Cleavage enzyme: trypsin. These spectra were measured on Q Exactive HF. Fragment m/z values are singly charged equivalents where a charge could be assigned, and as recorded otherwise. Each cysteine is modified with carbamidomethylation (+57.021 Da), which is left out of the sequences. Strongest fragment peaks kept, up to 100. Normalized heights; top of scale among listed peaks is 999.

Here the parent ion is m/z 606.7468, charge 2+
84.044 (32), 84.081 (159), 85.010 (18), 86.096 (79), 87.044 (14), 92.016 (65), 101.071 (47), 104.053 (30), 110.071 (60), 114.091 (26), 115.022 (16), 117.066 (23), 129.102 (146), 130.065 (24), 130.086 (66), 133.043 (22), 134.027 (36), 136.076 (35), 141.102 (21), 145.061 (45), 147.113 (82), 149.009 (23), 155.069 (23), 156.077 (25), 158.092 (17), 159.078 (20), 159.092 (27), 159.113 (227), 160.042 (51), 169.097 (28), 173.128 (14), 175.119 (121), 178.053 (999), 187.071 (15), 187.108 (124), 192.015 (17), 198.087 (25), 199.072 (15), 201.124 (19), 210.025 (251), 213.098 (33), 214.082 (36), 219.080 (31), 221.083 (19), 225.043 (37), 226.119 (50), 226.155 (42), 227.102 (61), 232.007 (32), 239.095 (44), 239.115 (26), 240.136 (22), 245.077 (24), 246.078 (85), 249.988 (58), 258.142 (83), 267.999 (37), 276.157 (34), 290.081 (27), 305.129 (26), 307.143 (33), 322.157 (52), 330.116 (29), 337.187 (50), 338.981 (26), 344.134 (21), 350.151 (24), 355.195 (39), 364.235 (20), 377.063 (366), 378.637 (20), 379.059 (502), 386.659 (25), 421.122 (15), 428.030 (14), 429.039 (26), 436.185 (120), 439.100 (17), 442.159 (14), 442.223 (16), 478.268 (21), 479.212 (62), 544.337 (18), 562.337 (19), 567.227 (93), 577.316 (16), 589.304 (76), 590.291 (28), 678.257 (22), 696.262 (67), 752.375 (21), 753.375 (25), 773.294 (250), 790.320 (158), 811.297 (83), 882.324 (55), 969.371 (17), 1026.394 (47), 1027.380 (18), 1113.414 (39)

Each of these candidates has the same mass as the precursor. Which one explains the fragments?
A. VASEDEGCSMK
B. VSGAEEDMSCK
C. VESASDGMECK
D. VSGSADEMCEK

Choose D, VSGSADEMCEK. Matched b and y ion counts: 3 for A, 6 for B, 5 for C and 11 for D.

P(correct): 0.99
Ion assignments: 159.113 -> a2, 84.081 -> imm. K-NH3, 129.102 -> y1-H2O, 187.108 -> b2, 436.185 -> y3, 567.227 -> y4, 258.142 -> y2-H2O, 811.297 -> y6, 147.113 -> y1, 696.262 -> y5, 130.086 -> y1-NH3, 882.324 -> y7, 226.119 -> b3-H2O, 1026.394 -> y9, 1113.414 -> y10, 276.157 -> y2, 84.044 -> imm. E-H2O, 104.053 -> imm. M, 169.097 -> b2-H2O, 678.257 -> y5-H2O, 133.043 -> imm. C(cam), 969.371 -> y8